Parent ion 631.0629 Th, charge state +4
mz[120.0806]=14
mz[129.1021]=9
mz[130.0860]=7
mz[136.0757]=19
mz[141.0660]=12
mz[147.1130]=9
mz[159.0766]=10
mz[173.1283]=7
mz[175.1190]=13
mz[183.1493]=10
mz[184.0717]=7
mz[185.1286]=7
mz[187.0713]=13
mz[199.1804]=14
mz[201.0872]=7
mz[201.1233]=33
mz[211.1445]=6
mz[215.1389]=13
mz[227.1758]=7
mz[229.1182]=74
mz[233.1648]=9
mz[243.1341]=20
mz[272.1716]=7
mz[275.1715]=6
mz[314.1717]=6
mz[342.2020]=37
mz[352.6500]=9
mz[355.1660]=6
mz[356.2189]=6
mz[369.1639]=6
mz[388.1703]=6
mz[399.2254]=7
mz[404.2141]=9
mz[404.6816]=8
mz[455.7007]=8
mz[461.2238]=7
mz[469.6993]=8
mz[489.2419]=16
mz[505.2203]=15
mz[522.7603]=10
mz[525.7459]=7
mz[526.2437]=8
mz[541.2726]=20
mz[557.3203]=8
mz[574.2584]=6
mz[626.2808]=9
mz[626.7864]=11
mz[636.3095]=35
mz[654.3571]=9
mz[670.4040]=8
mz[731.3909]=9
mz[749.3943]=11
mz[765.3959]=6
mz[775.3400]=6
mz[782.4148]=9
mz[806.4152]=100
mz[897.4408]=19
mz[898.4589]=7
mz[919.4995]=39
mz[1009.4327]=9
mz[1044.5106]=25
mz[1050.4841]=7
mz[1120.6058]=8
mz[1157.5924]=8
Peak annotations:
147.1130  y_1 +K
275.1715  y_3 +GA
404.2141  y_4 +E
541.2726  y_5 +H
654.3571  y_6 +L
782.4148  y_7 +Q
897.4408  y_8 +D
1044.5106  y_9 +F
522.7603  y_9 2+
1157.5924  y_10 +L
352.6500  b_6 2+
388.1703  b_7 2+ +A
469.6993  b_8 2+ +Y
1009.4327  b_9 +A
505.2203  b_9 2+
626.2808  b_11 2+ +LE
129.1021  y_1-H2O
130.0860  y_1-NH3
201.1233  y_2-NH3
765.3959  y_7-NH3
184.0717  b_2-H2O
314.1717  internal-ALE
356.2189  internal-LEL
574.2584  internal-PHMHA
120.0806  F immonium
136.0757  Y immonium
626.7864  b_11 2+ 13C
Likeliest peptide: (carb)-SAPHMHAYALELLFDQLHEGAK (high)
Monoisotopic mass: 2520.2220 Da
Mass error: +0.2 ppm
Bond coverage: 14 of 21
Taxon: Homo sapiens
Precursor neutral mass: 2520.222 Da
Residues the ladder does not order: S1-H6, L10-E11, G20-A21

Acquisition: Organism of origin: Homo sapiens. Sample details: clinical group: histologically normal; time: adult; material: monocytes; extract: basic reversed-phase peptide fractionation; method: basic reversed-phase fractionation, LTQ Orbitrap Elite; fraction: 03. Fragmentation type: HCD.